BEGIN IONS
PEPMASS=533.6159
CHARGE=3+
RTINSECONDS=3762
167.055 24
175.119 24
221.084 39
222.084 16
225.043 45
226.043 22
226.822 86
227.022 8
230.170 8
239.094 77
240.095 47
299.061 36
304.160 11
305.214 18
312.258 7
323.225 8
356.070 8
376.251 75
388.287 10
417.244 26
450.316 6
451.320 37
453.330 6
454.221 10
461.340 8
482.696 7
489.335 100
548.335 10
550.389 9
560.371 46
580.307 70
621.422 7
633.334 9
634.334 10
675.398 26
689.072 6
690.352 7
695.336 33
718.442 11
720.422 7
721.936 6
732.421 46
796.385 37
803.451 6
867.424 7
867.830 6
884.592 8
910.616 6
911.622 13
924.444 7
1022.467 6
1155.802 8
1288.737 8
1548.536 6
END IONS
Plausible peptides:
#1 [TMTpro]-ALADGATDYLER, 0.99
Modified residues: a TMTpro tag on the N-terminus; Elemental formula: C63[13C]7H112N16[15N]2O24; Explained intensity: 45%; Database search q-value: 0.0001; Measured neutral mass: 1597.826 Da; Residues the ladder does not order: none
Peak assignments:
* 489.34 = b2
* 376.25 = b1
* 580.31 = y4
* 560.37 = b3
* 732.42 = b5
* 796.39 = y6
* 695.34 = y5
* 675.40 = b4
* 417.24 = y3
* 175.12 = y1
* 305.21 = whole tag
* 304.16 = y2
* 461.34 = a2
* 867.42 = y7
* 924.44 = y8
* 803.45 = b6

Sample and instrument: Proteolysis: trypsin. Instrument used: Orbitrap Fusion Lumos.